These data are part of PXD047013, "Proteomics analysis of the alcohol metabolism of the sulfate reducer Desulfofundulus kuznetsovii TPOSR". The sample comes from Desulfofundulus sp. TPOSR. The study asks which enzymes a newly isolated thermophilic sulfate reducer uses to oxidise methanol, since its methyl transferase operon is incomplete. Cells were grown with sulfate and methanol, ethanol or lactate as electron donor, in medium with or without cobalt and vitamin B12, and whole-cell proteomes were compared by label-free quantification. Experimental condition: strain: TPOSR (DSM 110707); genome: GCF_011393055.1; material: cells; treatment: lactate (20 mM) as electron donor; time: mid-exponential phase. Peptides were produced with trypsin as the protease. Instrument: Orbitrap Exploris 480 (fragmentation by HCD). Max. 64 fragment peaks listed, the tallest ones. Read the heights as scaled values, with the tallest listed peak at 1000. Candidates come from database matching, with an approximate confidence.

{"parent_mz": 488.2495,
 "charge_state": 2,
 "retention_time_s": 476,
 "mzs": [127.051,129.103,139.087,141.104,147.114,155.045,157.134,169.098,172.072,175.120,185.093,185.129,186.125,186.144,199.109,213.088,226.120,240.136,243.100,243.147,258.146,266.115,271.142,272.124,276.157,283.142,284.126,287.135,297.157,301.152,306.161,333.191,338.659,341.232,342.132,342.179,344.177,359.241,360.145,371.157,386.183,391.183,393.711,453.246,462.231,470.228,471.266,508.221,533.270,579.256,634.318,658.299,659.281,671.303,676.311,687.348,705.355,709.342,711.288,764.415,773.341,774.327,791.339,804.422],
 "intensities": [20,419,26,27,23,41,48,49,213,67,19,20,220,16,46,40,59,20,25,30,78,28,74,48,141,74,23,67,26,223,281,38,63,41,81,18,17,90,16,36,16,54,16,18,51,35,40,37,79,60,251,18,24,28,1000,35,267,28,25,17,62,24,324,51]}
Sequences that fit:
1. GNVATAEGTR | 99%
PTMs: none
Molecular formula: C38H66N14O16
Backbone bonds with an ion: 7 of 9
Measured neutral mass: 974.484 Da
Stretches of unproven order: G1-N2, G8-T9
Labelled peaks: 705.355: y7 | 634.318: y6 | 172.072: b2 | 533.270: y5 | 271.142: b3 | 175.120: y1 | 462.231: y4 | 804.422: y8 | 155.045: b2-NH3 | 333.191: y3 | 687.348: y7-H2O | 243.147: a3 | 342.179: b4 | 344.177: y7-H2O^2 | 393.711: y8-H2O^2